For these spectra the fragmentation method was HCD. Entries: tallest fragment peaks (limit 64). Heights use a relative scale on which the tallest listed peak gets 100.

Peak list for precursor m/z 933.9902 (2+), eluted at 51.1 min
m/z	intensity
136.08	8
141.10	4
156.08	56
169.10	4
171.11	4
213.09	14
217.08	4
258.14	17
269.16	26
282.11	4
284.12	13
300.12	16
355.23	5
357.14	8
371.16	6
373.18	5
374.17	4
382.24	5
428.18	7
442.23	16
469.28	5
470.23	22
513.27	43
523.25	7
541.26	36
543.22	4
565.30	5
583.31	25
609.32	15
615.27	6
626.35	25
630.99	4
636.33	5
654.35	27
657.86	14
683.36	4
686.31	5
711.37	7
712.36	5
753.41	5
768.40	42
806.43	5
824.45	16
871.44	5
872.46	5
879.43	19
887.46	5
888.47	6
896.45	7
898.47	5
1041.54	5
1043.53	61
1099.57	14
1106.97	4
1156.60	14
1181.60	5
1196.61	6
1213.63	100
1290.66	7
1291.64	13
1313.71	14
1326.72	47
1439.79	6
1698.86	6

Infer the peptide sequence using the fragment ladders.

Precursor (2+) at m/z 933.9902: neutral mass 1865.966 Da.

We read the y series from the C-terminus, starting from water plus a proton (19.018):
y1 156.08: +137.06 = H
y2 269.16: +113.08 = L/I
y3 382.24: +113.08 = L/I
y4 469.28: +87.04 = S
y5 583.31: +114.03 = N
y7 768.40: +185.09 = a gap that could be A + N, or G + Q
y8 896.45: +128.05 = Q
y9 1043.53: +147.08 = F
y11 1213.63: +170.10 = a gap that could be A + V, or G + L/I
y12 1326.72: +113.09 = L/I
y13 1439.79: +113.07 = L/I
y ion 1698.86: +259.07 = unidentified residues
The last y ion falls 168.11 short of MH+, which corresponds to unidentified residues

b ions, from the N-terminus, starting at a proton (1.007):
b2 169.10: +168.09 = a gap that could be A + P
b3 284.12: +115.02 = D
b4 371.16: +87.04 = S
b5 428.18: +57.02 = G
b6 541.26: +113.08 = L/I
b7 654.35: +113.09 = L/I
b8 711.37: +57.02 = G
b9 824.45: +113.08 = L/I
b11 1099.57: +275.12 = a gap that could be F + Q, or K + M(+15.99)
b12 1156.60: +57.03 = G

Between the cleavages of b 1156.60 and y 583.31, by the precursor mass: 128.07 = Q

Combined: {168.09}DSGLLGLFQGQNSLLH. These steps give only the mass of each gap. Each L may be isoleucine.

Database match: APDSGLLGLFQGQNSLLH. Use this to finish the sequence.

AP accounts for the 168.09 gap (calc. 168.090).
Total: 1865.964 Da calculated, 1865.966 Da from the precursor.

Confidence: 99%
Fragment annotation: 156.08 (y1 +H), 269.16 (y2 +L), 382.24 (y3 +L), 469.28 (y4 +S), 583.31 (y5 +N), 768.40 (y7 +GQ), 896.45 (y8 +Q), 1043.53 (y9 +F), 1213.63 (y11 +GL), 1326.72 (y12 +L), 1439.79 (y13 +L), 1698.86 (y16 +DSG), 898.47 (y17²⁺ +P), 169.10 (b2 +AP), 284.12 (b3 +D), 371.16 (b4 +S), 428.18 (b5 +G), 541.26 (b6 +L), 654.35 (b7 +L), 711.37 (b8 +G), 824.45 (b9 +L), 1099.57 (b11 +FQ), 1156.60 (b12 +G), 565.30 (y5-H2O), 879.43 (y8-NH3), 513.27 (y9-H2O²⁺), 1196.61 (y11-NH3), 523.25 (b6-H2O), 636.33 (b7-H2O), 806.43 (b9-H2O), 141.10 (a2), 626.35 (a7), 171.11 (int. GL), 213.09 (int. PD), 258.14 (int. SGL), 282.11 (int. PDS-H2O), 300.12 (int. PDS), 357.14 (int. PDSG), 470.23 (int. PDSGL)